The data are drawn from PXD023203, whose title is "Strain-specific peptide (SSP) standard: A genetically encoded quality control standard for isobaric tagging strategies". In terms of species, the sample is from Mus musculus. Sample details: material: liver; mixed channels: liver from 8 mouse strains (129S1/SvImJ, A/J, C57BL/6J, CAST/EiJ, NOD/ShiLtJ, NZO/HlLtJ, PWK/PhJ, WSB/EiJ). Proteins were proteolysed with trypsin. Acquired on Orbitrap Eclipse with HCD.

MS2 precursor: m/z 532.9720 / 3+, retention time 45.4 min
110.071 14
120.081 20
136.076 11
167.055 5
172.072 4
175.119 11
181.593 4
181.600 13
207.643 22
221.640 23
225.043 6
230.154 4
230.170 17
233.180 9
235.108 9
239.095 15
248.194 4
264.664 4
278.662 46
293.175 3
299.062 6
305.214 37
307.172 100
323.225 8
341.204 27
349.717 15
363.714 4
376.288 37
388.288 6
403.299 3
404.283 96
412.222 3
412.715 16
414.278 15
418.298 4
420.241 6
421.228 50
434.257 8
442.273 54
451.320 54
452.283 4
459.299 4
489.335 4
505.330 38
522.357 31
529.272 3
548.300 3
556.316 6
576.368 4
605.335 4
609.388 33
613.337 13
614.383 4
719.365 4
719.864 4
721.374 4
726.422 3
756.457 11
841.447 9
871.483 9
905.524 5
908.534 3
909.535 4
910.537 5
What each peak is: imm(H) (110.071), imm(F) (120.081), internal-NG (172.072), b1++ (221.640), internal-FS (235.108), b2++ (278.662), tag ion (305.214), b3++ (307.172), b4++ (363.714), b5-H2O++ (412.222), b5-NH3++ (412.715), a1 (414.278), b5++ (421.228), b1 (442.273), y1 (451.320), y2-NH3 (505.330), y2 (522.357), b7-H2O++ (529.272), b2 (556.316), y3 (609.388), b3 (613.337), b4 (726.422), y4 (756.457), b5 (841.447), y5 (871.483)
Shortlist: {"[TMTpro]-HNGLDFSAK[TMTpro]": "99%"}
Calculated mass: 1595.8917 Da
Mass error: +1.6 ppm
Matched intensity: 60%
Cleavages seen: 8 of 8
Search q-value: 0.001
Organism: Mus musculus
Observed mass: 1595.894 Da